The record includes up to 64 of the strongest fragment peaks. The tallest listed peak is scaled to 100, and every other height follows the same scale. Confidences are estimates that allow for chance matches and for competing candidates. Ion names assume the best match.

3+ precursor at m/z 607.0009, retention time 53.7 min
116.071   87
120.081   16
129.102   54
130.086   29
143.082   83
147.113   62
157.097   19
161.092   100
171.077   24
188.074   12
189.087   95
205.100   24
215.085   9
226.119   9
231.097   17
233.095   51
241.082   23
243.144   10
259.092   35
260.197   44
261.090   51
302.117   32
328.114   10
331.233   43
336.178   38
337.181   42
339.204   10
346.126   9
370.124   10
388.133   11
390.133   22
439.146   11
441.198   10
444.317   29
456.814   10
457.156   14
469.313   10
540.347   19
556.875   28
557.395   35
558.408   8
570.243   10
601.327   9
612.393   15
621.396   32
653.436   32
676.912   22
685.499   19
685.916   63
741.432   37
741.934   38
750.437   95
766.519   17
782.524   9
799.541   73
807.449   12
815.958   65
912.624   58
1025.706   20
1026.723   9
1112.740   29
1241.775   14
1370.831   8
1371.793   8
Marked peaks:
129.102,y1-H2O
130.086,y1-NH3
147.113,y1
161.092,a2
171.077,b2-H2O
189.087,b2
205.100,int. TM-CO
215.085,int. TM-H2O
231.097,int. EE-CO
233.095,int. TM
241.082,int. EE-H2O
243.144,int. NK
259.092,int. EE
260.197,y2
261.090,int. ME
302.117,b3-H2O
328.114,int. EES-H2O
331.233,y3
346.126,int. EES
370.124,int. EEE-H2O
388.133,int. EEE
390.133,int. MEE
444.317,y4
456.814,y8(2+)
469.313,int. LINK
556.875,y10(2+)
601.327,prec-NH3(3+)
612.393,y11-H2O(2+)
621.396,y11(2+)
676.912,y12-H2O(2+)
685.499,y6
685.916,y12(2+)
741.432,y13-H2O(2+)
741.934,y13-H2O(2+) M+1
750.437,y13(2+)
799.541,y7
807.449,y14-NH3(2+)
815.958,y14(2+)
912.624,y8
1025.706,y9
1112.740,y10
1241.775,y11
1370.831,y12
Shortlist:
  STMEEESLINKLLALK	0.99
Elemental formula: C79H139N19O27S; Mass error: +0.0 ppm; Explained intensity: 74%; Neutral mass: 1817.981 Da; Order not fixed by the main ion series: S1-T2, K11-L12

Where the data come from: Sample details: run type: standard. Spectra were acquired by HCD fragmentation. The sample consists of synthetic peptides.